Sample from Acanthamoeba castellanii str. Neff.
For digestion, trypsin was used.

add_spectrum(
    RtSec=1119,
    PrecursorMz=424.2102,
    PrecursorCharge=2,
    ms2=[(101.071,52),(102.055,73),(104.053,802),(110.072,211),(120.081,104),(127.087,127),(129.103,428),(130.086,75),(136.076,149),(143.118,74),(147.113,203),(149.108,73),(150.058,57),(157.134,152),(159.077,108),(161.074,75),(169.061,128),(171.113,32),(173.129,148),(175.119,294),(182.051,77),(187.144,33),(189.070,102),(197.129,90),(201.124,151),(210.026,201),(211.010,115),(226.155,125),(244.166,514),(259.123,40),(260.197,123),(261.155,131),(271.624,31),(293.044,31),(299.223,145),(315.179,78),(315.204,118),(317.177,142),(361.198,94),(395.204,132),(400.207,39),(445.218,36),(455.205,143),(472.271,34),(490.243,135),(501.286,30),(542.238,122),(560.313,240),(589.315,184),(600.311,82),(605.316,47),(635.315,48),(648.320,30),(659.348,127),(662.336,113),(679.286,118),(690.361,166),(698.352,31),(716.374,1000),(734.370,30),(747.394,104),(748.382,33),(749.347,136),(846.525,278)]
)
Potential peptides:
#1 MGGTWAPK	99%
PTMs: none
Formula: C38H58N10O10S
Calculated monoisotopic mass: 846.4058 Da
Mass error: +0.0 ppm
Explained intensity: 39%
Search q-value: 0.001
Neutral mass: 846.406 Da
Fragment assignments: 716.374 y7; 104.053 imm M; 244.166 y2; 129.103 y1-H2O; 147.113 y1; 659.348 y6; 226.155 y2-H2O; 315.204 y3; 189.070 b2; 130.086 y1-NH3; 161.074 a2; 501.286 y4